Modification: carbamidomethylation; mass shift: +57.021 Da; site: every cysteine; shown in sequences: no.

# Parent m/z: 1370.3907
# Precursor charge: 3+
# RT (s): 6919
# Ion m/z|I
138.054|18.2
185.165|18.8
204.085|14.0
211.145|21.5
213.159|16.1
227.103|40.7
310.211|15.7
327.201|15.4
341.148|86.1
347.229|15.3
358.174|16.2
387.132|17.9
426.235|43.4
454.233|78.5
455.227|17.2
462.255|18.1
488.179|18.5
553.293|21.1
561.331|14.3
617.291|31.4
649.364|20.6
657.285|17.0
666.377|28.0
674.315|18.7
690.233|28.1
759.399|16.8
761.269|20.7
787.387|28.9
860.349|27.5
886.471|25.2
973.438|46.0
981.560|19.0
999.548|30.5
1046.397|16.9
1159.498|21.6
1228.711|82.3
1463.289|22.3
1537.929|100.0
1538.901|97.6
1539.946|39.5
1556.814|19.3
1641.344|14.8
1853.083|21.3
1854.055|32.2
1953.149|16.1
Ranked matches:
#1 VLPENIYGIGEPCETSDAVLVSEVPLVPTKLEVVDVTK - 90%
Mods: only the fixed ones | Precursor mass error: -0.9 ppm | Share of listed intensity explained: 43% | Bond coverage: 12 of 37 | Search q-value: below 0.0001 | Protein: Titin (Ttn, A0A8I5ZUN3) | Protein positions: 29936-29973 | Species: Rattus norvegicus | Order not fixed by the main ion series: V1-L2, E4-N5, Y7-G8, G10-V21, S22-V24, P25-V27, P28-V33, V36-K38
Peak labels: 1537.929 y(14) | 1228.711 y(11) | 617.291 int(PENIY) | 999.548 b(9) | 690.233 int(PCETSD) | 666.377 b(6) | 886.471 b(8) | 1853.083 y(17) | 553.293 b(5) | 649.364 b(6)-NH3 | 981.560 b(9)-H2O | 185.165 a(2) | 674.315 int(PENIYG) | 488.179 int(PCET) | 462.255 y(4) | 387.132 int(EPC) | 213.159 b(2) | 310.211 b(3) | 327.201 int(PTK) | 347.229 y(3) | 561.331 y(5)

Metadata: Organism: Rattus norvegicus. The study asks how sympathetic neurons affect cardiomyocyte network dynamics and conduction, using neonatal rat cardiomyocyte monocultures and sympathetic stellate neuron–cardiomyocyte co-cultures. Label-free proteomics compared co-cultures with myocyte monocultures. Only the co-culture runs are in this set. The peptides result from digestion with trypsin. Acquired on Q Exactive.